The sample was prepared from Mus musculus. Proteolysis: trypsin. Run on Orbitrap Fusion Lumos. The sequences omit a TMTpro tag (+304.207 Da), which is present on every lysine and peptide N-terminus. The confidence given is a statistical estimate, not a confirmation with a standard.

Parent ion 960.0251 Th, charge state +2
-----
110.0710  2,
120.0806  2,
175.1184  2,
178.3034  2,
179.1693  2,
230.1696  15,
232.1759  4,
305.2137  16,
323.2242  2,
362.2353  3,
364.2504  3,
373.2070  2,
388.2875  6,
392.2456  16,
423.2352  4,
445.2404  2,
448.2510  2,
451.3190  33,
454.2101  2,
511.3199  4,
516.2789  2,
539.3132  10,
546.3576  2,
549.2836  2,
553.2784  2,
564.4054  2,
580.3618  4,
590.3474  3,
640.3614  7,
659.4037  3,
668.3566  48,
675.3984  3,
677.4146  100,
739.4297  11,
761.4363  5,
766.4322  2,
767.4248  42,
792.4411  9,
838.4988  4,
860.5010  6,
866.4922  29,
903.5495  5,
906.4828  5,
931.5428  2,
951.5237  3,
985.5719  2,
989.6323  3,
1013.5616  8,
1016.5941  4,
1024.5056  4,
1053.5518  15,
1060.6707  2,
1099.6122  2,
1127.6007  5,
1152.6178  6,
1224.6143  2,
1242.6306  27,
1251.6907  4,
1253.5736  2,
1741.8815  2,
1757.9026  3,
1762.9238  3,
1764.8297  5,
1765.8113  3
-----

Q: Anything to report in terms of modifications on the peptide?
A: No modification to report.

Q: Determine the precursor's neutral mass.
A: M = (m/z − 1.00728) × 2 = 1918.036 Da.

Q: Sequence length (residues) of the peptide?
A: Number of residues: 11.

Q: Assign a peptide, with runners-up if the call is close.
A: SFEVVFNDPEK 0.99

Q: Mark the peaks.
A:
y1 451.3190
y2 580.3618
y3 677.4146
y4 792.4411
y5 906.4828
y6 1053.5518
y7 1152.6178
y8 1251.6907
b1 392.2456
b2 539.3132
b3 668.3566
b4 767.4248
b5 866.4922
b6 1013.5616
b7 1127.6007
b8 1242.6306
y3-H2O 659.4037
b8-H2O 1224.6143
a1 364.2504
a2 511.3199
a3 640.3614
a4 739.4297
a5 838.4988
a6 985.5719
a7 1099.6122
imm. F 120.0806
tag ion 305.2137

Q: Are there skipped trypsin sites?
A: Zero missed sites.